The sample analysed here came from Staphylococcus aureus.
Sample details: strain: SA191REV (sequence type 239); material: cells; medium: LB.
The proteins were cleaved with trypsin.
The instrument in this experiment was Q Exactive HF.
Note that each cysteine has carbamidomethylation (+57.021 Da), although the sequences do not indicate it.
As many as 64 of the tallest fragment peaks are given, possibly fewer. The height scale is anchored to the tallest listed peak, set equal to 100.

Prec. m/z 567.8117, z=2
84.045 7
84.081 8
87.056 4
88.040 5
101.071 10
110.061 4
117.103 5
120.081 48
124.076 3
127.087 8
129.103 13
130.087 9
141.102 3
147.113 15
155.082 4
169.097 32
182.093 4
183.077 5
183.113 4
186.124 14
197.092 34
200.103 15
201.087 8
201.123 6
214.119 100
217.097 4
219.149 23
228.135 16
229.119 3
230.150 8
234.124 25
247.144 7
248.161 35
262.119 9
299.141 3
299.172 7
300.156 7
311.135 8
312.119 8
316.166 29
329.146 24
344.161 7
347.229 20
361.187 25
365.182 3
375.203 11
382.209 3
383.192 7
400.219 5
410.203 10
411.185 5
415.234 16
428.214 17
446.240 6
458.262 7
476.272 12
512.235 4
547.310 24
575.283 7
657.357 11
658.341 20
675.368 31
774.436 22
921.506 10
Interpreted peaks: 84.045 (immonium E-H2O), 84.081 (immonium K-NH3), 87.056 (immonium N), 101.071 (immonium Q), 120.081 (immonium F), 129.103 (y1-H2O), 130.087 (y1-NH3), 147.113 (y1), 183.077 (AE-H2O internal), 183.113 (VT-H2O internal), 186.124 (a2), 197.092 (b2-NH3), 200.103 (QA internal), 201.087 (AE internal), 201.123 (VT internal), 214.119 (b2), 219.149 (FV-CO internal), 228.135 (VQ internal), 229.119 (EV internal), 230.150 (y2-H2O), 234.124 (NF-CO internal), 247.144 (FV internal), 248.161 (y2), 262.119 (NF internal), 299.172 (VQA internal), 300.156 (AEV internal), 311.135 (QAE-H2O internal), 329.146 (QAE internal), 344.161 (b3-NH3), 347.229 (y3), 361.187 (b3), 375.203 (FVQ internal), 428.214 (VQAE internal), 446.240 (FVQA internal), 458.262 (y4-H2O), 476.272 (y4), 547.310 (y5), 657.357 (y6-H2O), 658.341 (y6-NH3), 675.368 (y6), 774.436 (y7), 921.506 (y8)
Top hit: VNFVQAEVTK, confident, 99%
Monoisotopic mass: 1133.6081 Da
Error: +0.7 ppm
Explained intensity: 80%
Bond coverage: 8 of 9
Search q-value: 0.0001
From protein: Type II NADH:quinone oxidoreductase (SAV0941, Q99VE0)
Measured neutral mass: 1133.609 Da